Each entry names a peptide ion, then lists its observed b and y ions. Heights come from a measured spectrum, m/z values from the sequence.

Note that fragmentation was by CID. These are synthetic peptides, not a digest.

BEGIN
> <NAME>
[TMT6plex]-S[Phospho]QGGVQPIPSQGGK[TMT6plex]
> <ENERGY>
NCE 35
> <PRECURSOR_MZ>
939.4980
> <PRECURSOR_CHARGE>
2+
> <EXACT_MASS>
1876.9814
m/e;rel. int.;ion
802.462;1.00;y6
1012.599;0.62;y8
1076.534;0.45;b8
866.397;0.43;b6
738.339;0.22;b5
376.276;0.16;y1
1140.657;0.10;y9
915.546;0.08;y7
639.270;0.06;b4
397.169;0.05;b1
490.319;0.05;y3
1353.769;0.05;y12
618.377;0.04;y4
705.409;0.04;y5
1239.726;0.04;y10
1296.747;0.04;y11
1481.827;0.04;y13
1502.720;0.04;b13
570.832;0.03;y9²⁺
582.249;0.03;b3
433.297;0.02;y2
525.227;0.02;b2
620.367;0.02;y10²⁺
741.417;0.02;y13²⁺
1388.677;0.02;b11
506.803;0.01;y8²⁺
648.877;0.01;y11²⁺
963.450;0.01;b7
1445.699;0.01;b12
END

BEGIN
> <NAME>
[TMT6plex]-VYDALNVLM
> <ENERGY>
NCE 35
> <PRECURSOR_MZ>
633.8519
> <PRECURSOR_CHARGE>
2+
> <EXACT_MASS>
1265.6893
m/e;rel. int.;ion
1004.561;1.00;b7
263.142;0.35;y2
905.493;0.35;b6
791.450;0.13;b5
589.338;0.09;y5
607.329;0.09;b3
476.254;0.04;y4
END

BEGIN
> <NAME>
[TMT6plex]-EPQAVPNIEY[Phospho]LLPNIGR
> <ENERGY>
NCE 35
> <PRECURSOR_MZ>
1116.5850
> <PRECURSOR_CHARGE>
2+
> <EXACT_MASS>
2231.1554
m/e;rel. int.;ion
1478.740;1.00;y12
754.430;0.73;b5
655.361;0.37;b4
556.320;0.31;y5
1873.957;0.22;y16
1078.609;0.21;b8
1676.850;0.21;b12
584.324;0.17;b3
359.213;0.16;b1
1025.518;0.16;y8
1381.688;0.13;y11
888.956;0.12;y15²⁺
937.482;0.12;y16²⁺
1577.809;0.10;y13
669.404;0.09;y6
782.488;0.09;y7
1207.652;0.09;b9
965.525;0.07;b7
1563.766;0.06;b11
1776.904;0.06;y15
456.266;0.05;b2
851.482;0.05;b6
1267.645;0.05;y10
1648.846;0.05;y14
345.224;0.04;y3
1154.561;0.04;y9
1450.682;0.04;b10
634.326;0.03;y10²⁺
691.347;0.02;y11²⁺
739.874;0.02;y12²⁺
789.408;0.02;y13²⁺
459.267;0.01;y4
577.784;0.01;y9²⁺
1773.903;0.01;b13
END

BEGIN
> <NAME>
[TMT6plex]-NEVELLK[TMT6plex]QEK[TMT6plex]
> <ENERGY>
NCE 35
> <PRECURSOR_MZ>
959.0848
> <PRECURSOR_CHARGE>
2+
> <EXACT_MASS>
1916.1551
m/e;rel. int.;ion
990.635;1.00;y4
701.367;0.98;b4
814.451;0.82;b5
1216.803;0.72;y6
473.256;0.64;b2
927.535;0.64;b6
1103.719;0.62;y5
1345.846;0.62;y7
771.451;0.48;b9²⁺
572.324;0.45;b3
1284.793;0.45;b7
633.377;0.44;y3
376.276;0.43;y1
1541.894;0.43;b9
722.961;0.42;y8²⁺
1444.914;0.38;y8
608.905;0.32;y6²⁺
1412.851;0.32;b8
673.426;0.26;y7²⁺
505.318;0.25;y2
344.213;0.21;b1
787.482;0.21;y9²⁺
706.929;0.20;b8²⁺
642.900;0.16;b7²⁺
1573.957;0.11;y9
552.363;0.09;y5²⁺
END

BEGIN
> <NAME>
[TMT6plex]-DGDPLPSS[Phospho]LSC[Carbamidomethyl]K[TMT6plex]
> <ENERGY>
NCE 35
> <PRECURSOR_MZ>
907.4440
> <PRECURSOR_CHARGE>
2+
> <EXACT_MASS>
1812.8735
m/e;rel. int.;ion
517.246;1.00;b3
1297.642;0.51;y9
727.382;0.21;b5
1200.590;0.17;y8
1087.506;0.13;y7
345.197;0.10;b1
736.422;0.09;y4
376.276;0.08;y1
623.338;0.07;y3
1469.691;0.07;y11
735.349;0.06;y11²⁺
990.453;0.04;y6
536.306;0.03;y2
824.435;0.03;b6
402.219;0.02;b2
649.325;0.02;y9²⁺
1438.612;0.02;b11
544.256;0.01;y7²⁺
614.298;0.01;b4
END

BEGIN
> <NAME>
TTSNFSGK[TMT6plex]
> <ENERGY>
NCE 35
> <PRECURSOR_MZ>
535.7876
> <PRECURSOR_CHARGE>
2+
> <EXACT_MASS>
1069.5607
m/e;rel. int.;ion
520.329;1.00;y3
433.297;0.57;y2
434.740;0.31;y6²⁺
551.246;0.26;b5
667.398;0.23;y4
868.473;0.17;y6
376.276;0.11;y1
638.278;0.09;b6
404.178;0.08;b4
781.441;0.08;y5
203.103;0.05;b2
485.264;0.03;y7²⁺
334.202;0.02;y4²⁺
391.224;0.01;y5²⁺
695.299;0.01;b7
END

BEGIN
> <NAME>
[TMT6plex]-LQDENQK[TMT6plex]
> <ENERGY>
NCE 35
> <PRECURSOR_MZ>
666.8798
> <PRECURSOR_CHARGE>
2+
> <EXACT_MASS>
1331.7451
m/e;rel. int.;ion
586.340;1.00;b3
747.420;0.87;y4
618.377;0.24;y3
990.505;0.23;y6
862.447;0.20;y5
343.254;0.17;b1
376.276;0.16;y1
471.313;0.16;b2
715.382;0.15;b4
957.484;0.12;b6
829.425;0.10;b5
504.334;0.09;y2
END